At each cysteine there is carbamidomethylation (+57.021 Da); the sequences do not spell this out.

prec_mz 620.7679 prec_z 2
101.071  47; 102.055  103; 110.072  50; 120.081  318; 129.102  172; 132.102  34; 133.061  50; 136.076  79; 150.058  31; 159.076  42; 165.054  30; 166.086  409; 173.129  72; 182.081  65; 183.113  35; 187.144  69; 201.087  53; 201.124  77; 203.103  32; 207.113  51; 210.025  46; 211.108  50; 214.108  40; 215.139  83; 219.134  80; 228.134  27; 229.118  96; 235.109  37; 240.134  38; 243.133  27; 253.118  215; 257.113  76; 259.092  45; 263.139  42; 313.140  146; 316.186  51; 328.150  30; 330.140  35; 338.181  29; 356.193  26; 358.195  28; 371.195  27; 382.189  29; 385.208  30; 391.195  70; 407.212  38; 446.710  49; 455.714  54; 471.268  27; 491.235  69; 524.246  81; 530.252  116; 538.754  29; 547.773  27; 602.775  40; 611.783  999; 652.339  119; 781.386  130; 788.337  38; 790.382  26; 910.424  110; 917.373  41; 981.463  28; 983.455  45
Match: LSGGQSEEEASF
Match confidence: firm
Modifications: none
Share of listed intensity explained: 30%
Backbone bonds with an ion: 6 of 11
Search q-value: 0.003
Observed mass: 1239.521 Da
Order taken from the database: L1-S2, G3-S6
Labelled peaks: 166.086 = y1 | 120.081 = imm. F | 253.118 = y2 | 530.252 = b6 | 102.055 = imm. E | 201.124 = b2 | 173.129 = a2 | 101.071 = imm. Q | 917.373 = b9 | 788.337 = b8 | 240.134 = b3-18 | 235.109 = y2-18 | 183.113 = b2-18 | 330.140 = internal SGGQ

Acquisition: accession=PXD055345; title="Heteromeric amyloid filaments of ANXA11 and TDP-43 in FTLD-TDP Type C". Material from Homo sapiens was analysed. Recorded for this sample: material: prefrontal cortex, sarkosyl-insoluble filament extract; clinical group: FTLD-TDP type C; extract: sarkosyl-insoluble, chymotrypsin digest; fraction: 1. The peptides result from digestion with chymotrypsin. Recorded with HCD fragmentation (instrument: Q Exactive Plus).